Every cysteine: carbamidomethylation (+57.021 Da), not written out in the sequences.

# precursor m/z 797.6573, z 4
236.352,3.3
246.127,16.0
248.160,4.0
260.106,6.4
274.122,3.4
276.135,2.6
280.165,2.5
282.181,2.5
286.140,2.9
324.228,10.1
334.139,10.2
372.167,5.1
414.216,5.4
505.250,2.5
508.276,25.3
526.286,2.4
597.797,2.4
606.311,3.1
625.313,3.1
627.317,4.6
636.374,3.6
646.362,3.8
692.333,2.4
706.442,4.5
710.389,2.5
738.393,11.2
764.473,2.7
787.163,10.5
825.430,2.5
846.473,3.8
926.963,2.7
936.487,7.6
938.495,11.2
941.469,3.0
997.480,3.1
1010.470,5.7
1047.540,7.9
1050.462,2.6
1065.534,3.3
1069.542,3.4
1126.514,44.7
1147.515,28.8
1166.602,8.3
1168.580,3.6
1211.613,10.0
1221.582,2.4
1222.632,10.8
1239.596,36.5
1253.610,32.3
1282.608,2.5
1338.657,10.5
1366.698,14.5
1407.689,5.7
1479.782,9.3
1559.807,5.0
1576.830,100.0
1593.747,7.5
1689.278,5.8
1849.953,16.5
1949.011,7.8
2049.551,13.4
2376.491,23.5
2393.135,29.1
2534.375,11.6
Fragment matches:
y13	1576.830
b10	1126.514
b11	1239.596
y10	1253.610
y4	508.276
y15	1849.953
y4-NH3²⁺	246.127
y11	1366.698
b6	738.393
b12	1338.657
int. LPL	324.228
y12	1479.782
y9	1166.602
y8-H2O	1047.540
y16	1949.011
y7	936.487
b14-H2O	1593.747
int. VC	260.106
b3	414.216
y13-NH3	1559.807
y10²⁺	627.317
y2	248.160
y5	636.374
int. CL	274.122
y8	1065.534
b5	625.313
int. DGL	286.140
b7	825.430
y13³⁺	526.286
b11-H2O	1221.582
Sequence: IYHPNISEDGLVCLPLISTENWKPYTK
Conf.: high, 99%
Close rivals: nothing close
Mods: only the fixed ones; Mass error: -1.8 ppm; Share of listed intensity explained: 63%; Backbone bonds with an ion: 17 of 26; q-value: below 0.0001; Species: Rattus norvegicus

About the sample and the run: This sample is of Rattus norvegicus origin. Protease used: trypsin. Instrument | Q Exactive.